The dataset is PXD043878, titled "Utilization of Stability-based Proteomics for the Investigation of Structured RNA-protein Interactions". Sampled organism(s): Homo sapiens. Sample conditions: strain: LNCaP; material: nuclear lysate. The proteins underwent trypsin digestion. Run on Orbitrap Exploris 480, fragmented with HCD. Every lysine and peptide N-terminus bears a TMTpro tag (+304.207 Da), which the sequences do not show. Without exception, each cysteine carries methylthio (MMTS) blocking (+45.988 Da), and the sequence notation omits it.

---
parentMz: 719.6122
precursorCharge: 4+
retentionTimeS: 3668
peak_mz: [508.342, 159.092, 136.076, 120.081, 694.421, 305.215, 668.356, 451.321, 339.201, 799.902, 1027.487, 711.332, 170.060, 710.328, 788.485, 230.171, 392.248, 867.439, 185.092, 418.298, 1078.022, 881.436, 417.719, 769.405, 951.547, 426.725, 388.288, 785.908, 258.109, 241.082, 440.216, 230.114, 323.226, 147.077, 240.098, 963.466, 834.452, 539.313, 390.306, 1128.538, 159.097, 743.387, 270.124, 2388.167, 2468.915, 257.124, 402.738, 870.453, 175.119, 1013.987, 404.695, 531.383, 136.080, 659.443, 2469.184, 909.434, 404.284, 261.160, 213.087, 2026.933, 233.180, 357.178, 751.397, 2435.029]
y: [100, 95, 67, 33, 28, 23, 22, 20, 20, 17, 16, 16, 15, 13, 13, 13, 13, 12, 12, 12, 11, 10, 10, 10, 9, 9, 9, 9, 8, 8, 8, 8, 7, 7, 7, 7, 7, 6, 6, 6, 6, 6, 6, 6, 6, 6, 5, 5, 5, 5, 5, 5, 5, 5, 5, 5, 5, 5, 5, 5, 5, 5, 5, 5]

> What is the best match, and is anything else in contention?
SFETTEESLRNYYEQWGK
Estimated probability: 0.99

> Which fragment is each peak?
120.081 (F immonium); 136.076 (Y immonium); 159.092 (W immonium); 230.114 (EQ-CO internal); 240.098 (EQ-H2O internal); 258.109 (EQ internal); 305.215 (intact tag); 339.201 (y3-NH3++); 392.248 (b1); 451.321 (y1); 508.342 (y2); 539.313 (b2); 668.356 (b3); 694.421 (y3); 751.397 (b4-H2O); 769.405 (b4); 799.902 (b11++); 870.453 (b5); 881.436 (b12++); 1027.487 (b14++); 1128.538 (b7)

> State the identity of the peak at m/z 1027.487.
The peak at m/z 1027.487 is the ion b14++, which here means the first 14 residues (SFETTEESLRNYYE), charge 2+.